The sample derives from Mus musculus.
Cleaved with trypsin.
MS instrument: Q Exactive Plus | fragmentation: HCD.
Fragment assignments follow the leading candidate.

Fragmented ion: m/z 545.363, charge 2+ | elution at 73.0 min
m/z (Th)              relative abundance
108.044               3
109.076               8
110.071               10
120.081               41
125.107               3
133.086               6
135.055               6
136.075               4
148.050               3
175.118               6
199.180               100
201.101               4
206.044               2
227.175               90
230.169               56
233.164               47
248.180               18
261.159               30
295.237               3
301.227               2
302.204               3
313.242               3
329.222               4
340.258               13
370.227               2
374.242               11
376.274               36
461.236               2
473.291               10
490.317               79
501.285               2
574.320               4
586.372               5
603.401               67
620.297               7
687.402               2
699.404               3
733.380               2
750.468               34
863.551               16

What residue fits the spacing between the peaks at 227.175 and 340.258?
The spacing of 113.083 matches leucine or isoleucine (L/I), whose residue mass is 113.084.

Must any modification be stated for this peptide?
Reportable modification: yes; a TMT 6/10/11-plex tag on K7.

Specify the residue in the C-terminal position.
Lysine (K).

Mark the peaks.
mz,ion
376.274,y1
490.317,y2
603.401,y3
750.468,y4
863.551,y5
227.175,b2
340.258,b3
473.291,y2-17
586.372,y3-17
199.180,a2
233.164,int LF-28
261.159,int LF
374.242,int ILF
120.081,imm. F
230.169,tag ion

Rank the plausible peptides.
LILFLNK(+229.16) (confidence 85%); or IILFLNK(+229.16) (confidence 15%)
I/L variants: identical fragment masses.

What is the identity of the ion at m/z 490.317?
You are looking at y2 at m/z 490.317, which corresponds to the last 2 residues (NK), charge 1+.

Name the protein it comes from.
Guanine nucleotide-binding protein G(z) subunit alpha (Gnaz, O70443), residues 265 to 271; it is shared, with other genes numbering 9.